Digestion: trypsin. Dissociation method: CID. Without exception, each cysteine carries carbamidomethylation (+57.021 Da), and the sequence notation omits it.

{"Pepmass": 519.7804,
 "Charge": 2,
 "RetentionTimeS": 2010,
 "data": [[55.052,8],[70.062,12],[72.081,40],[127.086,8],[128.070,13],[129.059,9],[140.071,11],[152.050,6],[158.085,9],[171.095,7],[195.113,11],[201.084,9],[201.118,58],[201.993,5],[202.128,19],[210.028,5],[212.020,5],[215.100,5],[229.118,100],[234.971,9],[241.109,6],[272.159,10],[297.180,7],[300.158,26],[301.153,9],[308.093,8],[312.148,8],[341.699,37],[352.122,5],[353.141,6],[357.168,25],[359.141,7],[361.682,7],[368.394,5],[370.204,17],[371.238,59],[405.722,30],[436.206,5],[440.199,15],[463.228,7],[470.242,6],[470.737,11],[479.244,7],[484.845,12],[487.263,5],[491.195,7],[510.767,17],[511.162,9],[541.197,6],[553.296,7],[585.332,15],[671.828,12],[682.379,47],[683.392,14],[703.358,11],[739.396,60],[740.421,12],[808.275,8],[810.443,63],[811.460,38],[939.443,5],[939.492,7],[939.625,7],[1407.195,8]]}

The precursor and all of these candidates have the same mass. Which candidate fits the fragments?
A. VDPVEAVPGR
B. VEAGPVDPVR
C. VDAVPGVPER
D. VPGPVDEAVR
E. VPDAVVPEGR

Choice B, VEAGPVDPVR.

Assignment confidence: very strong
Peaks accounted for: 72.081 = imm(V) | 215.100 = internal VD | 229.118 = b2 | 272.159 = a3 | 300.158 = b3 | 341.699 = y6++ | 370.204 = y7++ | 371.238 = y3 | 405.722 = y8++ | 470.242 = y9++ | 553.296 = b6 | 585.332 = y5 | 682.379 = y6 | 739.396 = y7 | 810.443 = y8 | 939.492 = y9